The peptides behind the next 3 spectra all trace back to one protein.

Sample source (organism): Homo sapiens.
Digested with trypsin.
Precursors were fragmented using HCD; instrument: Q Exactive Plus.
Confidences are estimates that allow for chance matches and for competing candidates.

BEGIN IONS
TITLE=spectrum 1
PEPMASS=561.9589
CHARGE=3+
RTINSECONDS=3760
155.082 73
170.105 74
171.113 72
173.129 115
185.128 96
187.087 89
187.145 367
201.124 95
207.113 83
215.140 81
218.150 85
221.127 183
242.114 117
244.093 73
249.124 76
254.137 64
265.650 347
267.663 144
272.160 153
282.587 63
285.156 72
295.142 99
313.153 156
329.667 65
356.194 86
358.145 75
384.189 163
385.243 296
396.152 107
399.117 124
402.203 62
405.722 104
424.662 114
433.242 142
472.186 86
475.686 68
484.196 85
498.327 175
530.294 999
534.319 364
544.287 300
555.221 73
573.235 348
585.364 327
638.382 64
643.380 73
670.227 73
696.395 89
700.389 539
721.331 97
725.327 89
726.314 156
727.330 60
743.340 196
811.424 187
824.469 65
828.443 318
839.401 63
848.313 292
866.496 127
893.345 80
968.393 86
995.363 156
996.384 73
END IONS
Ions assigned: 185.128 is y1 +R(+10.01); 272.160 is y2 +S; 385.243 is y3 +L; 498.327 is y4 +L; 585.364 is y5 +S; 700.389 is y6 +D; 828.443 is y7 +Q; 573.235 is b5; 743.340 is b7 +IG; 811.424 is y7-NH3; 405.722 is y7-H2O^2+; 555.221 is b5-H2O; 725.327 is b7-H2O; 726.314 is b7-NH3; 839.401 is b8-NH3; 171.113 is a2; 285.156 is int(NIG); 358.145 is int(PME); 472.186 is int(PMEN)
Plausible peptides:
1. TPMENIGLQDSLLSR(+10.01) (almost certain)

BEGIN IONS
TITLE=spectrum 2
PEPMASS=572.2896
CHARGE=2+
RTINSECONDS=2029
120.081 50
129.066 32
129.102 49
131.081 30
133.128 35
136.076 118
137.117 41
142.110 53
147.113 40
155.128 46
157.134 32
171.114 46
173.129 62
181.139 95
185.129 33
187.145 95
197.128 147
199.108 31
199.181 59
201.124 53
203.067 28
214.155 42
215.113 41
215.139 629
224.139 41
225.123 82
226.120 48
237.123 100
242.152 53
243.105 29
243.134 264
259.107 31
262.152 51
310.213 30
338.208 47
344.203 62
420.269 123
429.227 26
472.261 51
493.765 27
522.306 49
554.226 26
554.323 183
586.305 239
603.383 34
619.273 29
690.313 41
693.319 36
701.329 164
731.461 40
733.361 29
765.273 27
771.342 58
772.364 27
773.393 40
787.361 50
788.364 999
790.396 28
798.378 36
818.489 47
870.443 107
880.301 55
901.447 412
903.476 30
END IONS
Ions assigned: 181.139 is y1 +R(+6.02); 344.203 is y2 +Y; 472.261 is y3 +Q; 586.305 is y4 +N; 701.329 is y5 +D; 788.364 is y6 +S; 901.447 is y7 +I; 243.134 is b2 +EL; 771.342 is y6-NH3; 225.123 is b2-H2O; 338.208 is b3-H2O; 215.139 is a2; 173.129 is int(IS-CO); 201.124 is int(IS); 203.067 is int(SD); 136.076 is Y immonium
Plausible peptides:
1. ELISDNQYR(+6.02) (almost certain)

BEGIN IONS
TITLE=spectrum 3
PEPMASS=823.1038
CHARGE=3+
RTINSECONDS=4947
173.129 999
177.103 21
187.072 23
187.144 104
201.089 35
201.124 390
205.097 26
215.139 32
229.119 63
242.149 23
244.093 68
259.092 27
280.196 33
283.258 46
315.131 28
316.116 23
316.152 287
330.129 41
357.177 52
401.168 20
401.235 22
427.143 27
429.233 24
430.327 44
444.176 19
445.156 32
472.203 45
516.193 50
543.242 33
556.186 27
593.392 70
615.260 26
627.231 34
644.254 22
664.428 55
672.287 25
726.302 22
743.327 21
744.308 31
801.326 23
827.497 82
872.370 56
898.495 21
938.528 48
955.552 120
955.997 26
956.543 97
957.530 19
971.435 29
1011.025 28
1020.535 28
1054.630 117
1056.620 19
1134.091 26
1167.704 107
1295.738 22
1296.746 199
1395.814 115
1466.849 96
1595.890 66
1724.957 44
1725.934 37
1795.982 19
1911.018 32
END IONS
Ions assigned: 283.258 is y2 +K(+4.03)K(+4.03); 430.327 is y3 +F; 593.392 is y4 +Y; 664.428 is y5 +A; 827.497 is y6 +Y; 955.552 is y7 +Q; 1054.630 is y8 +V; 1167.704 is y9 +L; 1296.746 is y10 +E; 1395.814 is y11 +V; 1466.849 is y12 +A; 1595.890 is y13 +E; 1724.957 is y14 +E; 1795.982 is y15 +A; 898.495 is y15^2+; 1911.018 is y16 +D; 955.997 is y16^2+; 1134.091 is y19^2+ +DLQ; 201.124 is b2 +TV; 316.152 is b3 +D; 429.233 is b4 +L; 938.528 is y7-NH3; 1011.025 is y17-H2O^2+; 173.129 is a2; 187.072 is int(DA); 201.089 is int(AE); 229.119 is int(DL); 242.149 is int(LQ); 244.093 is int(QD); 259.092 is int(EE); 280.196 is int(FK(+4.03)); 315.131 is int(QDA); 316.116 is int(DAE); 330.129 is int(AEE); 357.177 is int(DLQ); 401.168 is int(AEEA); 444.176 is int(QDAE); 445.156 is int(DAEE); 472.203 is int(DLQD)
Plausible peptides:
1. TVDLQDAEEAVELVQYAYFK(+4.03)K(+4.03) (almost certain)

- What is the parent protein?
  DNA replication licensing factor MCM3 (MCM3, P25205).

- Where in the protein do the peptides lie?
  ELISDNQYR (38-46), TPMENIGLQDSLLSR (464-478), TVDLQDAEEAVELVQYAYFKK (636-656).

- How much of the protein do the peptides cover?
  That is 45 of 808 residues, so 6%.